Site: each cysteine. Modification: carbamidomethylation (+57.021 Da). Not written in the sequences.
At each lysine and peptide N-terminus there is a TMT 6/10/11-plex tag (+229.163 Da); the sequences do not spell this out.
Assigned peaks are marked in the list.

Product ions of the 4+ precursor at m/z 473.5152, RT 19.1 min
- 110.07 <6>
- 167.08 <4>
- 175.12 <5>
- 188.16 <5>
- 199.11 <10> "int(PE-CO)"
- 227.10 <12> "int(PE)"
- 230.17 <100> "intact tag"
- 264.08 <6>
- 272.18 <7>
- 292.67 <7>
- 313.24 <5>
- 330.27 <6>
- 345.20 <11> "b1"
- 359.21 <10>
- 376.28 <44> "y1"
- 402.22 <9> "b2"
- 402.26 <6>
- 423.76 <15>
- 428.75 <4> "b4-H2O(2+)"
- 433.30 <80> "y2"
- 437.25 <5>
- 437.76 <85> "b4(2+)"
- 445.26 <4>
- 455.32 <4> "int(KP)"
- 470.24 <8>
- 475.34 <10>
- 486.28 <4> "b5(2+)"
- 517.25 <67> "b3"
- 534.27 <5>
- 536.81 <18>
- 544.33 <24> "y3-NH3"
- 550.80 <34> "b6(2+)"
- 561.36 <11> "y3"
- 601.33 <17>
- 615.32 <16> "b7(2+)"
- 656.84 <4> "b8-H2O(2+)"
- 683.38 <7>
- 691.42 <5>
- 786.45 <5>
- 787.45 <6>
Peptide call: DGDKPEETQGK
Posterior probability: 99%
PTMs: only the fixed ones; Formula: C72[13C]12H138N17[15N]3O28; Theoretical neutral mass: 1890.0303 Da; Error: +0.7 ppm; Intensity explained: 75%; Cleavages seen: 10 of 10; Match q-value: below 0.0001; Protein's organism: Homo sapiens; Stretches of unproven order: none

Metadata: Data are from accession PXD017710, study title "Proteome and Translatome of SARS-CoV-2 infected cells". Source organism: Homo sapiens. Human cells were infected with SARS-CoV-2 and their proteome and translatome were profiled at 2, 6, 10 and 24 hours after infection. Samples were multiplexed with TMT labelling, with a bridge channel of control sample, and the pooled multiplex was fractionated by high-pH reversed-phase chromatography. Conditions of this sample: run type: fraction series; material: cells; fraction: 2. Digestion: trypsin. Measured on Q Exactive HF (HCD).